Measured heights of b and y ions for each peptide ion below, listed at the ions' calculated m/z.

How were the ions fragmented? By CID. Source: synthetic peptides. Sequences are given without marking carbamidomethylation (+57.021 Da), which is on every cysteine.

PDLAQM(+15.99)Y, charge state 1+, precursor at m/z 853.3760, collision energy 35
326.1711	12	b3
329.1166	12	y2
397.2082	13	b4
457.1751	17	y3
525.2667	50	b5
528.2123	14	y4
641.2963	14	y5
672.3021	100	b6
756.3232	3	y6

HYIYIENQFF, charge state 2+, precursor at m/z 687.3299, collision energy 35
301.1295	2	b2
313.1547	11	y2
410.2054	2	b6^2
414.2136	5	b3
441.2133	2	y3
467.2269	1	b7^2
531.2562	16	b8^2
555.2562	8	y4
577.2769	10	b4
604.7904	100	b9^2
690.3610	2	b5
797.3828	5	y6
819.4036	15	b6
933.4465	4	b7
960.4462	4	y7
1061.5051	30	b8
1208.5735	4	b9

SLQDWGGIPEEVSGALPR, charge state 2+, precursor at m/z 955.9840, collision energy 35
385.2558	4	y3
444.2089	1	b4
513.3143	2	y5
600.3464	8	y6
612.8328	2	y12^2
630.2882	3	b5
687.3097	2	b6
699.4148	3	y7
734.3832	1	y14^2
744.3311	3	b7
828.4574	2	y8
855.9259	5	y16^2
857.4152	41	b8
1054.5527	100	y10
1083.5105	1	b10
1167.6368	3	y11
1212.5531	1	b11
1224.6583	5	y12
1281.6797	13	y13
1311.6216	4	b12
1398.6536	2	b13
1467.7590	2	y14
1526.7122	3	b15
1582.7860	1	y15
1639.7963	5	b16

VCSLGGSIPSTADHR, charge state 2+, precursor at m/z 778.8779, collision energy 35
260.1064	7	b2
312.1779	100	y2
347.1384	10	b3
392.1908	20	y7^2
427.2048	10	y3
448.7329	7	y8^2
460.2224	4	b4
492.2489	4	y9^2
498.2419	13	y4
517.2439	13	b5
520.7596	6	y10^2
549.2703	9	y11^2
574.2654	16	b6
599.2896	38	y5
605.8124	13	y12^2
649.3284	57	y13^2
661.2974	12	b7
686.3217	23	y6
691.8221	4	b14^2
729.3437	49	y14^2
783.3744	51	y7
871.4342	3	b9
896.4584	54	y8
983.4905	26	y9
1040.5120	46	y10
1059.5139	3	b11
1097.5334	100	y11
1130.5510	3	b12
1210.6174	25	y12
1245.5780	17	b13
1297.6495	32	y13
1382.6368	23	b14

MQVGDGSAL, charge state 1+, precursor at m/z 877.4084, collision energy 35
260.1064	2	b2
359.1747	5	b3
416.1962	6	b4
462.2195	3	y5
519.2409	32	y6
531.2231	28	b5
588.2446	9	b6
618.3093	88	y7
675.2767	41	b7
746.3138	100	b8

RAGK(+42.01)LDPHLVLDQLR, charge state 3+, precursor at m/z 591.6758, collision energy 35
416.2616	2	y3
459.2512	2	b8^2
497.2956	2	y8^2
515.7933	3	b9^2
531.2885	1	y4
545.8220	100	y9^2
565.3275	2	b10^2
644.3726	2	y5
679.3830	2	b12^2
683.3835	59	b6
743.4410	5	y6
744.9303	1	y12^2
773.4410	1	y13^2
856.5251	5	y7

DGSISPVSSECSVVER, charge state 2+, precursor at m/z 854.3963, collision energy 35
260.0877	2	b3
304.1616	4	y2
373.1718	2	b4
403.2299	12	y3
460.2038	11	b5
502.2984	4	y4
589.3304	7	y5
624.7981	24	y11^2
656.3250	12	b7
668.3141	34	y12^2
724.8561	11	y13^2
743.3570	5	b8
749.3610	13	y6
768.3721	6	y14^2
796.8829	3	y15^2
830.3890	3	b9
878.4036	9	y7
959.4316	3	b10
965.4357	18	y8
1052.4677	45	y9
1119.4623	3	b11
1151.5361	3	y10
1206.4943	2	b12
1248.5889	100	y11
1305.5627	7	b13
1335.6208	45	y12
1404.6311	5	b14
1533.6737	3	b15

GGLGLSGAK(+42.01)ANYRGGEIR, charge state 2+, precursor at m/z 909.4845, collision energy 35
285.1557	2	b4
288.2030	27	y2
398.2398	2	b5
474.2671	4	y4
485.2718	2	b6
518.2701	2	y9^2
531.2885	23	y5
542.2933	2	b7
603.3229	2	y10^2
613.3304	2	b8
638.8415	3	y11^2
667.3522	7	y12^2
687.3896	4	y6
701.3653	2	b15^2
710.8682	6	y13^2
765.8866	3	b16^2
767.4102	5	y14^2
783.4359	3	b9
795.9210	8	y15^2
822.4286	2	b17^2
850.4530	5	y7
852.4630	8	y16^2
854.4730	3	b10
880.9738	4	y17^2
964.4959	3	y8
968.5160	2	b11
1035.5330	4	y9
1131.5793	2	b12
1205.6385	2	y10
1276.6757	1	y11
1287.6804	22	b13
1333.6971	3	y12
1344.7019	4	b14
1401.7234	4	b15
1420.7291	3	y13
1530.7660	100	b16
1643.8500	22	b17

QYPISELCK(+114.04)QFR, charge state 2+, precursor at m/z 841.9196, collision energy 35
292.1292	4	b2
322.1874	8	y2
450.2459	11	y3
483.2529	1	y6^2
502.2660	1	b4
589.2980	1	b5
591.2902	15	y8^2
692.3839	11	y4
696.3586	100	y10^2
718.3406	3	b6
754.8638	1	b11^2
777.8903	9	y11^2
852.4145	22	y5
965.4985	18	y6
991.4553	1	b8
1094.5411	10	y7
1181.5731	19	y8
1233.5933	2	b9
1294.6572	2	y9
1361.6519	1	b10
1391.7100	18	y10
1508.7202	2	b11

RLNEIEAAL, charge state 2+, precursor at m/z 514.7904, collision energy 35
203.1390	6	y2
270.1924	1	b2
274.1761	2	y3
378.2060	1	b6^2
384.2354	3	b3
403.2187	4	y4
413.7245	22	b7^2
449.2431	100	b8^2
626.3621	5	b5
755.4046	7	b6
826.4418	18	b7
897.4789	14	b8

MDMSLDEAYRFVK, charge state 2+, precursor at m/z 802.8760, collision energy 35
246.1812	1	y2
247.0747	3	b2
378.1152	3	b3
393.2496	3	y3
456.7505	2	y7^2
465.1472	2	b4
514.2640	1	y8^2
549.3508	9	y4
570.8060	3	y9^2
578.2313	2	b5
606.7548	6	b10^2
614.3220	11	y10^2
679.8423	100	y11^2
693.2582	8	b6
712.4141	12	y5
729.8232	3	b12^2
737.3558	8	y12^2
783.4512	15	y6
893.3380	1	b8
912.4938	33	y7
1027.5208	25	y8
1056.4012	1	b9
1140.6047	7	y9
1212.5023	12	b10
1227.6368	7	y10
1358.6772	1	y11
1359.5708	9	b11
1458.6392	21	b12